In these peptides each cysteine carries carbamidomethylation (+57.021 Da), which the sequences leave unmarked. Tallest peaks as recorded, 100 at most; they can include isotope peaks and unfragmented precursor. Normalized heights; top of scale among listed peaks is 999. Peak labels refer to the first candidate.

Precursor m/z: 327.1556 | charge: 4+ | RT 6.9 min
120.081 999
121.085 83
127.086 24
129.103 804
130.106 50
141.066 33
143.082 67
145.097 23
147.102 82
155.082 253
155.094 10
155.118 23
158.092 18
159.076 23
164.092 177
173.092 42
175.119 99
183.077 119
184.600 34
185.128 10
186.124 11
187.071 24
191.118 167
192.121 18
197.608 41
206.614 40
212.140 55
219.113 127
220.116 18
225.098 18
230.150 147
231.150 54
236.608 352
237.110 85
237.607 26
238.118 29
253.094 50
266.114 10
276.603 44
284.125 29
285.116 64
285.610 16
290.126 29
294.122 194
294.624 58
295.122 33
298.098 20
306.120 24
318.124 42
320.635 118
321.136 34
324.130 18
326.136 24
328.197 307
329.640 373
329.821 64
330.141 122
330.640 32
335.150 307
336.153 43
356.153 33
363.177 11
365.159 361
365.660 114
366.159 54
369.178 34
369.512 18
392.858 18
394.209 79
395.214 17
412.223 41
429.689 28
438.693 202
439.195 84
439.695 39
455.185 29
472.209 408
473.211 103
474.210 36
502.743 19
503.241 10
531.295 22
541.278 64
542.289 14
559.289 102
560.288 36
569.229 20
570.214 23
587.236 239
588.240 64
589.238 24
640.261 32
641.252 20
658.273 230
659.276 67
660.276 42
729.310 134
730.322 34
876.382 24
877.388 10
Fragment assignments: 120.081 -> Imm-F | 121.085 -> Imm-F+i | 143.082 -> int(AA) | 158.092 -> y1-NH3 | 159.076 -> int(AD-CO) | 173.092 -> a2 | 175.119 -> y1 | 183.077 -> b2-H2O | 187.071 -> int(AD) | 191.118 -> int(FA-CO) | 192.121 -> int(FA-CO)+i | 206.614 -> b4-H2O²⁺ | 212.140 -> int(TK-H2O) | 219.113 -> int(FA) | 220.116 -> int(FA)+i | 225.098 -> int(DH-CO) | 230.150 -> int(TK) | 236.608 -> y3²⁺ | 237.110 -> y3²⁺+i | 253.094 -> int(DH) | 284.125 -> b3-H2O | 285.116 -> y4-H2O²⁺ | 285.610 -> y4-NH3²⁺ | 294.122 -> y4²⁺ | 294.624 -> y4²⁺+i | 298.098 -> int(HC) | 318.124 -> y2-NH3 | 320.635 -> y5-H2O²⁺ | 321.136 -> y5-H2O²⁺+i | 324.130 -> int(ADH) | 329.640 -> y5²⁺ | 330.141 -> y5²⁺+i | 330.640 -> y5²⁺+2i | 335.150 -> y2 | 336.153 -> y2+i | 356.153 -> y6-H2O²⁺ | 365.159 -> y6²⁺ | 365.660 -> y6²⁺+i | 366.159 -> y6²⁺+2i | 369.178 -> y9³⁺ | 369.512 -> y9³⁺+i | 392.858 -> y10³⁺ | 412.223 -> b4-H2O | 429.689 -> y7-H2O²⁺ | 438.693 -> y7²⁺ | 439.195 -> y7²⁺+i | 439.695 -> y7²⁺+2i | 455.185 -> y3-NH3 | 472.209 -> y3 | 473.211 -> y3+i | 502.743 -> y8²⁺ | 503.241 -> y8²⁺+i | 559.289 -> b5-H2O | 560.288 -> b5-H2O+i | 569.229 -> y4-H2O | 570.214 -> y4-NH3 | 587.236 -> y4 | 588.240 -> y4+i | 589.238 -> y4+2i | 640.261 -> y5-H2O | 641.252 -> y5-NH3 | 658.273 -> y5 | 659.276 -> y5+i | 660.276 -> y5+2i | 729.310 -> y6 | 876.382 -> y7 | 877.388 -> y7+i
Best candidate: EATKFAADHCR [99%]
PTMs: only the fixed ones
Molecular formula: C54H84N18O18S
Precursor mass error: +0.1 ppm
Matched intensity: 73%
Bonds covered: 10 of 10
From protein: Pyruvate dehydrogenase E1 component subunit alpha, testis-specific form, mitochondrial (Pdha2, P35487)
Location: 265-275
Species: Mus musculus
Residues the ladder does not order: none

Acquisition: The sample was prepared from Mus musculus. Adult mouse testis lysate in nondenaturing buffer; IP with anti-SMG6, anti-SMG7 or rabbit IgG on Dynabeads Protein G; washed; nanoLC (C18, 30 min gradient) Orbitrap MS with HCD data-dependent acquisition. Sample details: material: testis lysate; treatment: immunoprecipitation with anti-SMG7. Cleavage enzyme: trypsin. The fragmentation method was HCD, and the measurements were made on LTQ Orbitrap Elite.